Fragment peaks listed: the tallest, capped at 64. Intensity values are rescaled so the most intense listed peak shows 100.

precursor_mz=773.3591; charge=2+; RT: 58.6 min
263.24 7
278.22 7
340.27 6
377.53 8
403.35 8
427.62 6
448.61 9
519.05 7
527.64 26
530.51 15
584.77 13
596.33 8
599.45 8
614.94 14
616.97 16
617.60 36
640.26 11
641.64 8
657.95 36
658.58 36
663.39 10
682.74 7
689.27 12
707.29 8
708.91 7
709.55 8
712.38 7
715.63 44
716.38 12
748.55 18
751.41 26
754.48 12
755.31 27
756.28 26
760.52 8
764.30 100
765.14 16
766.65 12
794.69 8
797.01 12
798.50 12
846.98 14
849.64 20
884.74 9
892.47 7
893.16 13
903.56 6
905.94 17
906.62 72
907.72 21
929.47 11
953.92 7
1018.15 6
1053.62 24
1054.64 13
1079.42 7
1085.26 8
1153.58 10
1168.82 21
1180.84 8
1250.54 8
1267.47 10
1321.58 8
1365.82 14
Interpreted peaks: 530.51: y4+, 617.60: y5+, 748.55: y6+, 849.64: y7+, 906.62: y8+, 1053.62: y9+, 527.64: y9++, 1168.82: y10+, 658.58: y11++, 640.26: b5+, 798.50: b7+, 929.47: b8+, 1153.58: b10+, 1365.82: b12+, 599.45: y5-H2O+, 764.30: prec-H2O++, 907.72: y8+ isotope, 1054.64: y9+ isotope
Proposed sequence: DDFDFGTMSHVIR[Label:13C(6)] (confidence 99%)
PTMs: a heavy SILAC label on R13
Error: +0.7 ppm
Share of listed intensity explained: 46%
Bonds covered: 10 of 12
Order taken from the database: V11-I12

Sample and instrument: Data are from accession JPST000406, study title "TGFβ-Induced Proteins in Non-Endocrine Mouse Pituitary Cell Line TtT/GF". Sample organism: Mus musculus. Experimental condition: strain: TtT/GF; material: cultured cells; silac mix: vehicle (light) and TGFβ (heavy); fraction: fraction 2. Cleaved with trypsin. MS used: LTQ Orbitrap. Fragment m/z values are accurate only to about 0.5.